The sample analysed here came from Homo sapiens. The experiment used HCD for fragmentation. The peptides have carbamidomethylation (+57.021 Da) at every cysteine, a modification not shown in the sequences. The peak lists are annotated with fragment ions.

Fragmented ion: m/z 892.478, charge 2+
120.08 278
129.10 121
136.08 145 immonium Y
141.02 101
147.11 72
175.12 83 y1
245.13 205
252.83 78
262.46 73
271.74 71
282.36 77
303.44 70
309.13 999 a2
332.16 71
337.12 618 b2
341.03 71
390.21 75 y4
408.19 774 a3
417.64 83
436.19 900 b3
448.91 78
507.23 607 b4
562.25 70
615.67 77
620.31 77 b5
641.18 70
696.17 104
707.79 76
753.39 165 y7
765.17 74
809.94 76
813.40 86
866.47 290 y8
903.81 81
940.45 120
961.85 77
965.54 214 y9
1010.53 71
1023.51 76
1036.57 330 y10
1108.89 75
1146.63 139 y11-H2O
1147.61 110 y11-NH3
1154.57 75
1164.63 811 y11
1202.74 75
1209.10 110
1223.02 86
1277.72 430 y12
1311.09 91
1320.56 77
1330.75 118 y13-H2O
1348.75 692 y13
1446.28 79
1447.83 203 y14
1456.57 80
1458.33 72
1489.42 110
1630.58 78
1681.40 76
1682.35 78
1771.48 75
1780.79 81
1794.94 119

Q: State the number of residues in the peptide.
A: Number of residues: 16.

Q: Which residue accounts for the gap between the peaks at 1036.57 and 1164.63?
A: They sit 128.06 apart, and that matches glutamine (Q) (residue mass 128.06).

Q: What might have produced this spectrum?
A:
* (ac)-MYVAIQAVLSLYASGR - 0.99

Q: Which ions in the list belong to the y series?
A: y1, y4, y7, y8, y9, y10, y11, y12, y13 and y14.

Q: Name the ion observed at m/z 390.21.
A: The ion y4 accounts for m/z 390.21: the last 4 residues (ASGR), charge 1+.